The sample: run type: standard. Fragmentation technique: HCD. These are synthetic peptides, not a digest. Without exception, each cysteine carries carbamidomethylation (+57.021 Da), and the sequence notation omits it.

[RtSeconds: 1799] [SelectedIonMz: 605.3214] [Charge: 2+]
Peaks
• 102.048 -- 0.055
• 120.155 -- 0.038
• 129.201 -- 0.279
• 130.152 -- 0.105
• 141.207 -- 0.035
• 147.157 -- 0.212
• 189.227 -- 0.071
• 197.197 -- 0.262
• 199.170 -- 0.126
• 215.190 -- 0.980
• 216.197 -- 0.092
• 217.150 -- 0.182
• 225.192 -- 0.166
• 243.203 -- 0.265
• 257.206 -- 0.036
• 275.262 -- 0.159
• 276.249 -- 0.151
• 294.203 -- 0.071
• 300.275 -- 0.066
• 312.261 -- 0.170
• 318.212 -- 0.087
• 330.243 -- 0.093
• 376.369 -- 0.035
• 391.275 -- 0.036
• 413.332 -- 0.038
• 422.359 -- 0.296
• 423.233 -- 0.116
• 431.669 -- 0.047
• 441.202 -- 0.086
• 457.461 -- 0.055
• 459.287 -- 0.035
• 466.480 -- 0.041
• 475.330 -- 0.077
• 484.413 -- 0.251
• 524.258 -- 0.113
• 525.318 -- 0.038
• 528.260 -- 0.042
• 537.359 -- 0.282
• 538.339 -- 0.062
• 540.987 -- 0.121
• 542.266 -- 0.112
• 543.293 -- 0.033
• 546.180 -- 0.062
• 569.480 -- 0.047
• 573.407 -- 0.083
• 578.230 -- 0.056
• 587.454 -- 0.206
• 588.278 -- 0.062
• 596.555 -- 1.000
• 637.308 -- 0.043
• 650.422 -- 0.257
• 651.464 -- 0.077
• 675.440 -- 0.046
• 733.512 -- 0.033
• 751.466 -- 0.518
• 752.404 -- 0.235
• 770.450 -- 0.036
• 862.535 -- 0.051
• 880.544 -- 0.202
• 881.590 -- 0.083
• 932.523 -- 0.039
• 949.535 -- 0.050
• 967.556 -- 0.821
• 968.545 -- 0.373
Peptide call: ELSETLDFKK, probability 0.60
Observed mass: 1208.628 Da
Ions assigned:
- b(4)-H2O, 441.202